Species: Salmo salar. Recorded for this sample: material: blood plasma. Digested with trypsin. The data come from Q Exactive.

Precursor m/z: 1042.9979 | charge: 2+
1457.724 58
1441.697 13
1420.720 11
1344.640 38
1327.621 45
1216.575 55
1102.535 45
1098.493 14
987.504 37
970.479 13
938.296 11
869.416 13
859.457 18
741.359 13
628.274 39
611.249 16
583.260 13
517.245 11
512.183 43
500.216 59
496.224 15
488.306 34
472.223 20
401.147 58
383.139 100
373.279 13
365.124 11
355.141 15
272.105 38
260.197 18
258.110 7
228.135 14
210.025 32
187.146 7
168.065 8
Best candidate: C(+39.99)KEVQLQNDQNQEDLLK (75%)
Neutral mass: 2083.981 Da
Peaks accounted for: 260.197 y2 | 373.279 y3 | 488.306 y4 | 859.457 y7 | 987.504 y8 | 1102.535 y9 | 1216.575 y10 | 1344.640 y11 | 1457.724 y12 | 272.105 b2 | 401.147 b3 | 500.216 b4 | 628.274 b5 | 741.359 b6 | 869.416 b7 | 1098.493 b9 | 970.479 y8-NH3 | 1327.621 y11-NH3 | 383.139 b3-H2O | 611.249 b5-NH3 | 472.223 a4 | 228.135 int VQ | 258.110 int QE